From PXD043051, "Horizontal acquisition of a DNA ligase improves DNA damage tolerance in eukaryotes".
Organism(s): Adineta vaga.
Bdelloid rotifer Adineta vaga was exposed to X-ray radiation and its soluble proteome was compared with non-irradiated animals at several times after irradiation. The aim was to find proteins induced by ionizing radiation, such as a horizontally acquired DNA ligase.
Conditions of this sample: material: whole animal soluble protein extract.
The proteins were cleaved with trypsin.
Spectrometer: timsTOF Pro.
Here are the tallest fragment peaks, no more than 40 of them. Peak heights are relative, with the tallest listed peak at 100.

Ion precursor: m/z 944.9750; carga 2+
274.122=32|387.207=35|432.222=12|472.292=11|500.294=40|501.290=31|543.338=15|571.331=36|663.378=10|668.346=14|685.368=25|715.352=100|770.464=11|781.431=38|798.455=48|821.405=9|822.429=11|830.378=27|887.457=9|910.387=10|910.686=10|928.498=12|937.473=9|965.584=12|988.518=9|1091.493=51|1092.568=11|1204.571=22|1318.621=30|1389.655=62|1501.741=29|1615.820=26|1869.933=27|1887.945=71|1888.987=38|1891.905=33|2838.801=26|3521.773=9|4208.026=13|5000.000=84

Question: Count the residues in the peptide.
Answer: The peptide has 15 residues.

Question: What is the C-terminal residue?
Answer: R = arginine.

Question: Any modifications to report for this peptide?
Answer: Yes. Reportable: carbamidomethylation on C1.

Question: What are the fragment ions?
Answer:
y5: 715.352
y11: 1389.655
y8: 1091.493
b7: 798.455
b4: 500.294
b7-NH3: 781.431
b5: 571.331
b3: 387.207
b2: 274.122
y10: 1318.621
y6: 830.378
y13: 1615.820
b6: 685.368
y9: 1204.571
b6-NH3: 668.346
b8-NH3: 928.498
y3: 432.222
a4: 472.292
a7: 770.464

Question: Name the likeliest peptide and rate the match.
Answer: {"C(cam)LLIANLFNDPWEQR": "99%"}

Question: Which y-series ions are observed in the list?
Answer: y3, y5, y6, y8, y9, y10, y11 and y13.

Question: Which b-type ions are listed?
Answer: b2, b3, b4, b5, b6 and b7.